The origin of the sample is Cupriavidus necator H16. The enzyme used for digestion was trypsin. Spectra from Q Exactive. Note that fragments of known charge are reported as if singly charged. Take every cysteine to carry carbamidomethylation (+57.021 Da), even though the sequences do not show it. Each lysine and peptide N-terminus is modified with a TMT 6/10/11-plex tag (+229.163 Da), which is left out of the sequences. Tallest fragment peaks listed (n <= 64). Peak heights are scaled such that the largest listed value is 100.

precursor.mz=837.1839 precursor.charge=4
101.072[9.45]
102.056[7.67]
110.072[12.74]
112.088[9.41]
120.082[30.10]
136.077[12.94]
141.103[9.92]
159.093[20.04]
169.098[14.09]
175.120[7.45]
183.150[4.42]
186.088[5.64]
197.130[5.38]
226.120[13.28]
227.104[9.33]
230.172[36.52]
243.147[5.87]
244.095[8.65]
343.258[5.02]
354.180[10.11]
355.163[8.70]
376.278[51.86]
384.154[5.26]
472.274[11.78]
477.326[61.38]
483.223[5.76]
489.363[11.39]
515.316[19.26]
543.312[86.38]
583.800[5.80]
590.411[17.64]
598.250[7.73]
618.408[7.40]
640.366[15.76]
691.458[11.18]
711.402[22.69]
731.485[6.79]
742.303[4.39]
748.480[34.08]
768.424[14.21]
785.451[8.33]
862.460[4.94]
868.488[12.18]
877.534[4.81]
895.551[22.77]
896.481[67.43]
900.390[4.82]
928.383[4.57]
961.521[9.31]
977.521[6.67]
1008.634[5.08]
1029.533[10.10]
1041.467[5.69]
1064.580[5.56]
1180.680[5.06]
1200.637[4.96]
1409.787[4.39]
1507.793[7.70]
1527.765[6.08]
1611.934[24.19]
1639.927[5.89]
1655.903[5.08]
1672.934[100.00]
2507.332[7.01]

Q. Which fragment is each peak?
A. 376.278 = y1+ | 477.326 = y2+ | 590.411 = y3+ | 691.458 = y4+ | 748.480 = y5+ | 895.551 = y6+ | 1008.634 = y7+ | 1180.680 = y9+ | 1409.787 = y12+ | 472.274 = b4+ | 543.312 = b5+ | 640.366 = b6+ | 711.402 = b7+ | 768.424 = b8+ | 896.481 = b9+ | 1064.580 = b11+ | 877.534 = y6-H2O+ | 515.316 = a5+ | 868.488 = a9+ | 141.103 = int(AP-CO) | 169.098 = int(AP) | 186.088 = int(GQ) | 226.120 = int(QP) | 244.095 = int(QD) | 354.180 = int(PAGQ) | 355.163 = int(PAGE) | 483.223 = int(PAGEQ) | 598.250 = int(PAGEQD) | 101.072 = immonium Q | 102.056 = immonium E | 120.082 = immonium F | 159.093 = immonium W | 230.172 = cleaved tag

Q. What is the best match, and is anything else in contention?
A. {"GAGGAPAGQPAGEQDSGWLGTAGDIFGTLTK": "very strong, 99%"}

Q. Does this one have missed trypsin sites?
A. Count: 0.

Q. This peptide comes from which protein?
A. DUF853 domain-containing protein (H16_A0917, Q0KD58), residues 434 to 464.